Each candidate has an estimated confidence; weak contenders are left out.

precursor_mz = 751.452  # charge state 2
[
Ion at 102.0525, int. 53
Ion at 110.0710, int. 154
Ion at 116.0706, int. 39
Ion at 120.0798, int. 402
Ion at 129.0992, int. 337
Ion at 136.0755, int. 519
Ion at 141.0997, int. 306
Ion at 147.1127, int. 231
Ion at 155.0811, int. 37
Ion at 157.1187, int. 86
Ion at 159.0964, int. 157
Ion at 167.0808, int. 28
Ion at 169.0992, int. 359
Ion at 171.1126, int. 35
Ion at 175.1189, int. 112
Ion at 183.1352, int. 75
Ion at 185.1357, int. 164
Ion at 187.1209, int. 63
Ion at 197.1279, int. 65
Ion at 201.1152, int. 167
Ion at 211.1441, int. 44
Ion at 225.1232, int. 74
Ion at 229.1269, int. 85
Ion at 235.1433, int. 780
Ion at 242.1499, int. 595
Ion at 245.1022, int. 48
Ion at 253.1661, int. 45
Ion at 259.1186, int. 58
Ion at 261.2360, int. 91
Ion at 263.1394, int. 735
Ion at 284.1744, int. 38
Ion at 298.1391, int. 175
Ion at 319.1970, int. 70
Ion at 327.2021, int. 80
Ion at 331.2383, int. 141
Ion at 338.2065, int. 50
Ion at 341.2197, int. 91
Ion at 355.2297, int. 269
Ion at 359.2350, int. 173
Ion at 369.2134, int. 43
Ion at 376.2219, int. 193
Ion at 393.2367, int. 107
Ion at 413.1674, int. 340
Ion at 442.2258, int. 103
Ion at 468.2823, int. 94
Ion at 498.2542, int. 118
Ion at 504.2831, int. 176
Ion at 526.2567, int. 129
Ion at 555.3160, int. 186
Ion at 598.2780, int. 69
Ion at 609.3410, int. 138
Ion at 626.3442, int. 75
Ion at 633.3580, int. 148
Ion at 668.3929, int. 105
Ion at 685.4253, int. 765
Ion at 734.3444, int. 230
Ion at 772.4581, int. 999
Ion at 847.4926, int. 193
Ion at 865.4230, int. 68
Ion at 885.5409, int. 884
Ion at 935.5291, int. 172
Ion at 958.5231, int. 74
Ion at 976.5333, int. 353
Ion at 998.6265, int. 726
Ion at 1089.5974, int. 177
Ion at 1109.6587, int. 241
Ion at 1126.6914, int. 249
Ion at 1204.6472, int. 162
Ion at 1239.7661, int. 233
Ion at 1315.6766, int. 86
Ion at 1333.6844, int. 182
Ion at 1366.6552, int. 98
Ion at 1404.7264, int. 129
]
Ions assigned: [(147.11, "y1+"), (331.24, "y3+"), (685.43, "y7+"), (772.46, "y8+"), (885.54, "y9+"), (998.63, "y10+"), (1126.69, "y11+"), (1239.77, "y12+"), (263.14, "b2+"), (376.22, "b3+"), (504.28, "b4+"), (668.39, "y7-NH3+"), (1109.66, "y11-NH3+"), (235.14, "a2+"), (171.11, "GI internal"), (242.15, "LQ internal"), (341.22, "VLQ internal"), (468.28, "PSGII internal"), (136.08, "imm Y")]
First choice: YVLQLLSPSGIIAK (0.99)
Molecular formula: C71H120N16O19
Calculated monoisotopic mass: 1500.8916 Da
Order not shown by the fragments: Y1-V2, P8-I11, I12-A13

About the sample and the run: The protease used was trypsin.